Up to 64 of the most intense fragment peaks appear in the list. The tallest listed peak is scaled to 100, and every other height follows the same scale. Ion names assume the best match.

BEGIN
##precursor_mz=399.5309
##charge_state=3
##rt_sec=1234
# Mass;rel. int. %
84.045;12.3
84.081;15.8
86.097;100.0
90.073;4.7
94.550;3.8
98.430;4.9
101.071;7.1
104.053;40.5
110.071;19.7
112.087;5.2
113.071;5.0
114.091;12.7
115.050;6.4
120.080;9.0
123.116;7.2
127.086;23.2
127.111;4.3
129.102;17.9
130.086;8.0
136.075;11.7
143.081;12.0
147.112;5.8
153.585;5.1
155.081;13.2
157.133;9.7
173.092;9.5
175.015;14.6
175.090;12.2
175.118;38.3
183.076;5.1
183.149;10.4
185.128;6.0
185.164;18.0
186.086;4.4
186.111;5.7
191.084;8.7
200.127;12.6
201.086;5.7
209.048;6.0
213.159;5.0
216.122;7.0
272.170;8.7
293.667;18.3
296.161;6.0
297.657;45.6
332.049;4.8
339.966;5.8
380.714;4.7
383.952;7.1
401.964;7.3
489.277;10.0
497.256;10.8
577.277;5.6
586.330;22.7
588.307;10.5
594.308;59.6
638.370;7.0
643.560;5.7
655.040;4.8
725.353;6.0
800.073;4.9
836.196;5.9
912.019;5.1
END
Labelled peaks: 175.118 [y1+ +R], 497.256 [y4+ +GQH], 594.308 [y5+ +P], 297.657 [y5++], 725.353 [y6+ +M], 201.086 [b2+ +EA], 577.277 [y5-NH3+], 183.076 [b2-H2O+], 296.161 [b3-H2O+], 173.092 [a2+], 127.086 [internal PG-CO], 155.081 [internal PG], 157.133 [internal AI-CO], 185.128 [internal AI], 186.086 [internal GQ], 84.045 [imm E-H2O], 86.097 [imm L/I], 101.071 [imm Q], 104.053 [imm M], 110.071 [imm H], 112.087 [imm R-NH3]
Shortlist:
* EAIASMPGQHR, probability 99%
PTMs: none
Monoisotopic mass: 1195.5768 Da
Mass error: -4.9 ppm
Share of listed intensity explained: 54%
Organism: Nitrospira moscoviensis
Neutral mass: 1195.571 Da
Order taken from the database: E1-A2, I3-S5, G8-H10

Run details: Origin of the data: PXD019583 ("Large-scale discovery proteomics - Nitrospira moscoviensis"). In terms of species, the sample is from Nitrospira moscoviensis. Conditions of this sample: run type: fraction series; strain: M-1; genome: NZ_CP011801.1; material: cells; medium: NOB mineral salts medium with nitrite; setting: membrane bioreactor, steady state; extract: soluble protein fraction, high pH reversed-phase fractionated; fraction: high pH fraction 8. Digest: trypsin. Note that the instrument was Q Exactive.